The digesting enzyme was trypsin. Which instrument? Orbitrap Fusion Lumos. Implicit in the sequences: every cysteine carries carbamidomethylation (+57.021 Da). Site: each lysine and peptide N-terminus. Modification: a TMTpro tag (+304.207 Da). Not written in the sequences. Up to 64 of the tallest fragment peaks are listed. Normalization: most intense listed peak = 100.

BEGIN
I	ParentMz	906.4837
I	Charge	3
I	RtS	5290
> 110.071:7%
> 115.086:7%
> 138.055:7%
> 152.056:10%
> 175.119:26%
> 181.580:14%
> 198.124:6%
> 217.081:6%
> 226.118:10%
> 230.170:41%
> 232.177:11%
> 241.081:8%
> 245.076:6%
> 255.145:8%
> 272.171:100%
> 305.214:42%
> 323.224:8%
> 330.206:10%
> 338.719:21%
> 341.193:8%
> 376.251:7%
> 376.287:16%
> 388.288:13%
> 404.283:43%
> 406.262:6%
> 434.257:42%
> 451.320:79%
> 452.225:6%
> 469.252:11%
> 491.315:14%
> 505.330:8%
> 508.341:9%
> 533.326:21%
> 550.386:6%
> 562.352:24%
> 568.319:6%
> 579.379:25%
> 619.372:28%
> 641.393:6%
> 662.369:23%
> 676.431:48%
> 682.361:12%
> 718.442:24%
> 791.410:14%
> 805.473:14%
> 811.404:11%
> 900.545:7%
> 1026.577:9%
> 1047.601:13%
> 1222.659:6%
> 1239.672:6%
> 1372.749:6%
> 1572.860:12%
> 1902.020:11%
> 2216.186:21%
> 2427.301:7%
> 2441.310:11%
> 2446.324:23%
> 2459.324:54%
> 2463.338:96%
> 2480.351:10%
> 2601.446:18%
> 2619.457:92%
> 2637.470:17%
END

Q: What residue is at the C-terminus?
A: Arginine, symbol R.

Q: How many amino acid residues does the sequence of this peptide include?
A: It contains 18 residues.

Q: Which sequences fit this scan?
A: VSQVSLESLEKENVQS[Phospho]PR, 0.99

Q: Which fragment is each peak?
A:
y1+: 175.119
y2-NH3+: 255.145
y2+: 272.171
intact tag: 305.214
y3-H3PO4+: 341.193
a1+: 376.287
b1+: 404.283
y4-H3PO4+: 469.252
b2+: 491.315
y5-H3PO4+: 568.319
b3+: 619.372
y6-H3PO4+: 682.361
b4+: 718.442
b5+: 805.473
y7-H3PO4+: 811.404
b6-H2O+: 900.545
b13++: 1026.577
b7+: 1047.601
y9-H3PO4+: 1372.749
y11-H3PO4+: 1572.860
y14-H3PO4+: 1902.020
y17-H3PO4+: 2216.186